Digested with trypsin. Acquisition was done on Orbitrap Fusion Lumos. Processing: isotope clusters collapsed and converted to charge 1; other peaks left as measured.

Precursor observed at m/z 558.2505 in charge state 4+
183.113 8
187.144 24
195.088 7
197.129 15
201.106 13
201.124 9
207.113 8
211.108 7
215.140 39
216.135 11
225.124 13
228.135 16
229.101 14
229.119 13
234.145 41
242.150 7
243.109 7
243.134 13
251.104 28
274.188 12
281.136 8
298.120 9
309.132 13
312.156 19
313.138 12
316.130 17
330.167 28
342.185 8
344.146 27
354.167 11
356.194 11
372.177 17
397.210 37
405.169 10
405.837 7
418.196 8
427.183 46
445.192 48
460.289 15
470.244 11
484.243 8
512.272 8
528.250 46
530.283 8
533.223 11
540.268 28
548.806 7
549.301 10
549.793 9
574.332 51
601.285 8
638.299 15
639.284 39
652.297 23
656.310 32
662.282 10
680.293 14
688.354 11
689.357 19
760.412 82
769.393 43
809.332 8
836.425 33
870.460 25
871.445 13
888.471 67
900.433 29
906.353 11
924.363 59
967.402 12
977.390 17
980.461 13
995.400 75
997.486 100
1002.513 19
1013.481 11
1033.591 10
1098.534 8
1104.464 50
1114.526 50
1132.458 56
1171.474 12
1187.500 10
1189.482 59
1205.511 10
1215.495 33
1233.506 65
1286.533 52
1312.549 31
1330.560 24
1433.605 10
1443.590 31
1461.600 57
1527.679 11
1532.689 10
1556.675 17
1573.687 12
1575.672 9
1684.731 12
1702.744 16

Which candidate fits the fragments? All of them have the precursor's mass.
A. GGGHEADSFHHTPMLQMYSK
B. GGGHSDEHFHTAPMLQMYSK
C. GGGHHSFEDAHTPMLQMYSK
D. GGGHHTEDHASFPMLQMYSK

The answer is C.

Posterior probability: 99%
Explained peaks:
997.49 y8
995.40 b10
1233.51 b12
924.36 b9
1461.60 b14
1132.46 b11
1104.46 a11
528.25 y4
769.39 y6
234.15 y2
639.28 y5-NH3
397.21 y3
1215.50 b12-H2O
656.31 y5
1312.55 b13-H2O
1443.59 b14-H2O
900.43 y7
251.10 int(YS)
1330.56 b13
652.30 a7
977.39 b10-H2O
1556.68 b15-H2O
1702.74 b16
638.30 y5-H2O
229.10 int(PM)
680.29 b7
309.13 b4
980.46 y8-NH3
201.11 int(PM-CO)
1684.73 b16-H2O
967.40 a10
906.35 b9-H2O
216.14 y2-H2O
470.24 int(PMLQ)
533.22 b6
1205.51 a12
405.17 b8^2
1433.61 a14
662.28 b7-H2O
1532.69 y13-H2O
1098.53 y9
809.33 b8
281.14 a4
342.19 int(PML)
601.29 int(PMLQM)
242.15 int(LQ)
195.09 int(GH)